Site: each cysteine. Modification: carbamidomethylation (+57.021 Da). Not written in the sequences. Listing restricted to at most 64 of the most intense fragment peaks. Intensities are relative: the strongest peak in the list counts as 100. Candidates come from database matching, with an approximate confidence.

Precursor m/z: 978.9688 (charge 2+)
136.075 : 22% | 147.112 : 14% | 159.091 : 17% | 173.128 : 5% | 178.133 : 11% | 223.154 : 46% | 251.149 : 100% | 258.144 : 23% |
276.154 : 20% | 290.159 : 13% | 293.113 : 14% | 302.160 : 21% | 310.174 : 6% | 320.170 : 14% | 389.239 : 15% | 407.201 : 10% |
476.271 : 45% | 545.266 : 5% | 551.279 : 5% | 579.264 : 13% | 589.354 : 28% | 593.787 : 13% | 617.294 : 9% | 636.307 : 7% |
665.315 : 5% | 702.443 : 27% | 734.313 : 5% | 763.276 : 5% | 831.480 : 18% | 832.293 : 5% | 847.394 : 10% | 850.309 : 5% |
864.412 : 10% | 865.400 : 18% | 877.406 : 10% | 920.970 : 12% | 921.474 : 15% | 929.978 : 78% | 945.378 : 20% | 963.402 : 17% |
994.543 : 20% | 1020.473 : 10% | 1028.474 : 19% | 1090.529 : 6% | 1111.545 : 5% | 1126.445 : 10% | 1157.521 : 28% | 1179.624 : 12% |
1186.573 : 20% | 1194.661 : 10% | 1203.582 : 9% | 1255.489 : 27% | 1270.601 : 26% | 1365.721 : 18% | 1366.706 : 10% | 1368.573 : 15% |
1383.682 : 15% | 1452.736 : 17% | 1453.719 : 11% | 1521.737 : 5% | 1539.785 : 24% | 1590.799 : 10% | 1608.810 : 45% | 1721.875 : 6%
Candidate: HLS(ph)SSGNSLYELLSLEK [0.75]; or HLSS(ph)SGNSLYELLSLEK [0.15]; or HLSSS(ph)GNSLYELLSLEK [0.05]
The peaks do not settle the modification site.
Source protein: DNAJC5 (MEDL_24286, A0A8S3RV80)
Location: 6-22
Measured neutral mass: 1955.923 Da
Peaks accounted for, taking the likeliest candidate:
| m/z | ion |
|---|---|
| 251.149 | b(2) |
| 929.978 | precursor-H3PO4++ |
| 223.154 | a(2) |
| 476.271 | y(4) |
| 1608.810 | y(15)-H3PO4 |
| 589.354 | y(5) |
| 1157.521 | b(11)-H3PO4 |
| 702.443 | y(6) |
| 1255.489 | b(11) |
| 1270.601 | b(12)-H3PO4 |
| 1539.785 | y(14) |
| 258.144 | y(2)-H2O |
| 136.075 | imm Y |
| 994.543 | y(8) |
| 276.154 | y(2) |
| 945.378 | b(9)-H2O |
| 1028.474 | b(10)-H3PO4 |
| 831.480 | y(7) |
| 1365.721 | y(12) |
| 963.402 | b(9) |
| 1452.736 | y(13) |
| 389.239 | y(3) |
| 1368.573 | b(12) |
| 1383.682 | b(13)-H3PO4 |
| 320.170 | b(3)-H3PO4 |
| 147.112 | y(1) |
| 293.113 | int(YE) |
| 579.264 | b(11)-H3PO4++ |
| 1194.661 | y(10) |
| 1126.445 | b(10) |
| 407.201 | b(4)-H3PO4 |
| 1721.875 | y(16)-H3PO4 |
| 850.309 | b(8) |
| 763.276 | b(7) |
| 832.293 | b(8)-H2O |

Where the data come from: Sample from Mytilus edulis. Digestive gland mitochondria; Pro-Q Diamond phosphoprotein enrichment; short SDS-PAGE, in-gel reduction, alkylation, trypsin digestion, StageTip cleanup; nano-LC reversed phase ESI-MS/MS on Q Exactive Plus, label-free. Conditions of this sample: material: digestive gland mitochondria; extract: phosphoprotein enrichment; treatment: hypoxia-reoxygenation (10 min anoxia, 15 min reoxygenation). Digested with trypsin.